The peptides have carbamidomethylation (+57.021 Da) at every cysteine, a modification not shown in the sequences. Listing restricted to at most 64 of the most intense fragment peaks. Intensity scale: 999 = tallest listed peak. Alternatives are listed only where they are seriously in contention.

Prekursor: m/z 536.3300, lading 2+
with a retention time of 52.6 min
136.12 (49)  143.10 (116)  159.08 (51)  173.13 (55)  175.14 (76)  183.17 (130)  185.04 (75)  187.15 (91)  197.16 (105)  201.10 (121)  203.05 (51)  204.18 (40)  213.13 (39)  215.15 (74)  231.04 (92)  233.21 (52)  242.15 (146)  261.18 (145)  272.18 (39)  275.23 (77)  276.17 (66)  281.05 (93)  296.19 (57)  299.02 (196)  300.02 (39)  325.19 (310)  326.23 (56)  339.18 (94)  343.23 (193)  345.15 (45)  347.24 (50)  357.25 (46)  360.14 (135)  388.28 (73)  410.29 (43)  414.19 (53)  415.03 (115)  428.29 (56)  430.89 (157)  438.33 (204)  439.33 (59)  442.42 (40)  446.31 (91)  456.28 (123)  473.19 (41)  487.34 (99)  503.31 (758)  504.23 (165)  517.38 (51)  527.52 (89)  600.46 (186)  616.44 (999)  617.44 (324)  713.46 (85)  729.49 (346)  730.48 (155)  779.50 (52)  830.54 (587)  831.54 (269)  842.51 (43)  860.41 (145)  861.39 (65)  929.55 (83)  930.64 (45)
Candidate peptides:
#1 AAVTIIGTVAR | 99%
Modifications: none
Chemical formula: C47H86N14O14
Precursor mass error: +0.6 ppm
Matched intensity: 60%
Backbone bonds with an ion: 8 of 10
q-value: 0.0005
Order not shown by the fragments: V9-A10
Fragment matches:
136.12 (49) [none]  143.10 (116) [b(2)]  159.08 (51) [none]  173.13 (55) [none]  175.14 (76) [y(1)]  183.17 (130) [none]  185.04 (75) [none]  187.15 (91) [none]  197.16 (105) [none]  201.10 (121) [none]  203.05 (51) [none]  204.18 (40) [none]  213.13 (39) [none]  215.15 (74) [none]  231.04 (92) [none]  233.21 (52) [none]  242.15 (146) [b(3)]  261.18 (145) [none]  272.18 (39) [none]  275.23 (77) [none]  276.17 (66) [none]  281.05 (93) [none]  296.19 (57) [none]  299.02 (196) [none]  300.02 (39) [none]  325.19 (310) [b(4)-H2O]  326.23 (56) [none]  339.18 (94) [none]  343.23 (193) [b(4)]  345.15 (45) [y(3)]  347.24 (50) [none]  357.25 (46) [none]  360.14 (135) [none]  388.28 (73) [none]  410.29 (43) [none]  414.19 (53) [none]  415.03 (115) [none]  428.29 (56) [none]  430.89 (157) [none]  438.33 (204) [b(5)-H2O]  439.33 (59) [b(5)-H2O isotope]  442.42 (40) [none]  446.31 (91) [y(4)]  456.28 (123) [b(5)]  473.19 (41) [none]  487.34 (99) [none]  503.31 (758) [y(5)]  504.23 (165) [y(5) isotope]  517.38 (51) [none]  527.52 (89) [precursor-H2O++]  600.46 (186) [none]  616.44 (999) [y(6)]  617.44 (324) [y(6) isotope]  713.46 (85) [none]  729.49 (346) [y(7)]  730.48 (155) [y(7) isotope]  779.50 (52) [none]  830.54 (587) [y(8)]  831.54 (269) [y(8) isotope]  842.51 (43) [none]  860.41 (145) [none]  861.39 (65) [none]  929.55 (83) [y(9)]  930.64 (45) [y(9) isotope]

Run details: Digestion enzyme: trypsin. MS/MS on Orbitrap Fusion, fragmentation by HCD. Fragments were measured at unit resolution, so match them within 0.5 m/z.